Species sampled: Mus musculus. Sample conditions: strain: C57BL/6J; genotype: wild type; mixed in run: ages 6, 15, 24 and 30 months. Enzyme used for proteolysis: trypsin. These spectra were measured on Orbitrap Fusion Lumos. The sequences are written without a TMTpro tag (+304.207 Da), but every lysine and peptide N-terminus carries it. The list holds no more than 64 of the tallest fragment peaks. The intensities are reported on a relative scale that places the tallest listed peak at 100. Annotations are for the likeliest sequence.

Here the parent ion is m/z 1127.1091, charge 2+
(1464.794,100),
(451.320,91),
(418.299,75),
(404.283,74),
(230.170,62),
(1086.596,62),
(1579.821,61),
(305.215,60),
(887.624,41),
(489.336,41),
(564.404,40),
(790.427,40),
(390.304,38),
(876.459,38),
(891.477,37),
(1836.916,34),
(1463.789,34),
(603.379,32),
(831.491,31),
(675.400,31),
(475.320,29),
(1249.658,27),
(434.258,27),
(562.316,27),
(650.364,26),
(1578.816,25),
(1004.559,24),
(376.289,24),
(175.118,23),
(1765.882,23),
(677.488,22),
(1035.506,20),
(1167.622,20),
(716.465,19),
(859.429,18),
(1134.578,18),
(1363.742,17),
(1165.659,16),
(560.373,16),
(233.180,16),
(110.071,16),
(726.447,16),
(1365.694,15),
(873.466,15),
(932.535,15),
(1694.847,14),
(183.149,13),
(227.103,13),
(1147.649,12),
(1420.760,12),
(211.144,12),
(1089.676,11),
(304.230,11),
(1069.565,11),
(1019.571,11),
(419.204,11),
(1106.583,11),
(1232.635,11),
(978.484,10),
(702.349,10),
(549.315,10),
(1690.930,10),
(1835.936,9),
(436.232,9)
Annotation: 175.118 y1; 436.232 y3; 549.315 y4; 650.364 y5; 876.459 y7; 1086.596 y9; 1249.658 y10; 1463.789 y12; 1578.816 y13; 418.299 b1; 489.336 b2; 560.373 b3; 675.400 b4; 790.427 b5; 891.477 b6; 1004.559 b7; 1167.622 b8; 419.204 y3-NH3; 859.429 y7-NH3; 1069.565 y9-NH3; 1232.635 y10-NH3; 873.466 b6-H2O; 390.304 a1; 702.349 int(PETLNF); 305.215 cleaved tag
Best match: LAADDTIYPLPETLNFR
Confidence: high, 99%
Modified residues: only the fixed ones; Formula: C97[13C]7H162N22[15N]2O31; Share of listed intensity explained: 41%; Backbone bonds with an ion: 13 of 16; Protein's organism: Mus musculus; Observed mass: 2252.204 Da; Termini: one end was not made by the enzyme; Order taken from the database: P9-L10, P11-E12, N15-F16